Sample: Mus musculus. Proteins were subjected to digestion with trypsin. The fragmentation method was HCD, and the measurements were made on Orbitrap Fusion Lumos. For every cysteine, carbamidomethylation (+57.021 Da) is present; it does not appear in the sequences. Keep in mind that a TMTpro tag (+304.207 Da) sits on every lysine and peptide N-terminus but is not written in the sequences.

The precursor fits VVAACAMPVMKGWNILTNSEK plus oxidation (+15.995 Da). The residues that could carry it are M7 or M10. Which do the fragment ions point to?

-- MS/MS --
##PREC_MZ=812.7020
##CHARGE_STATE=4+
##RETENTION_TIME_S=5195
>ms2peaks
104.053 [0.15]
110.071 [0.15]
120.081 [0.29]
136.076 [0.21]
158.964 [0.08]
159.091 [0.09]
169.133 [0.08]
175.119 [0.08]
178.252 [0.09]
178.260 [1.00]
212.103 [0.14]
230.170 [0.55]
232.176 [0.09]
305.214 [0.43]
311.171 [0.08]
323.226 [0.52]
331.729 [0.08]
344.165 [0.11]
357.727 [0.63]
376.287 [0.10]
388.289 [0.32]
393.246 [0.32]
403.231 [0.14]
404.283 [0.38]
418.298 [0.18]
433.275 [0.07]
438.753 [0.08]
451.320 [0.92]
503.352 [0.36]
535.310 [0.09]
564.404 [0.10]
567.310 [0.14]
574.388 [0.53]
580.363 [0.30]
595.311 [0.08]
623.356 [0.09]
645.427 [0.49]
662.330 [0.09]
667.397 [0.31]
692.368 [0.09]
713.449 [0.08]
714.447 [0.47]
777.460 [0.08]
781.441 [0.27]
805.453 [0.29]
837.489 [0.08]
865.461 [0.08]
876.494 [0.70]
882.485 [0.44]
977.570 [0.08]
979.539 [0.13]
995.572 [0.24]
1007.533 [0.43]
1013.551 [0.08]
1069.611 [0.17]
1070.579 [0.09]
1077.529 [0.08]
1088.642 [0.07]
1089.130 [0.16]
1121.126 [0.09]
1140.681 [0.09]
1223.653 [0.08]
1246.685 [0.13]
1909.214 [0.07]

The site of modification is M10; the peptide is VVAACAMPVM(ox)KGWNILTNSEK. b7 at 1007.533 and y14++ at 1121.126: consistent with M10, not with M7.

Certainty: 0.98
Assigned peaks: 104.05 = imm M | 159.09 = imm W | 305.21 = cleaved tag | 344.17 = int PVM(ox) | 376.29 = a1 | 404.28 = b1 | 451.32 = y1 | 503.35 = b2 | 574.39 = b3 | 580.36 = y2 | 645.43 = b4 | 667.40 = y3 | 777.46 = a5 | 781.44 = y4 | 805.45 = b5 | 865.46 = y5-NH3 | 876.49 = b6 | 882.49 = y5 | 979.54 = a7 | 995.57 = y6 | 1007.53 = b7 | 1013.55 = b13++ | 1070.58 = b14++ | 1089.13 = y14-CH4SO++ | 1121.13 = y14++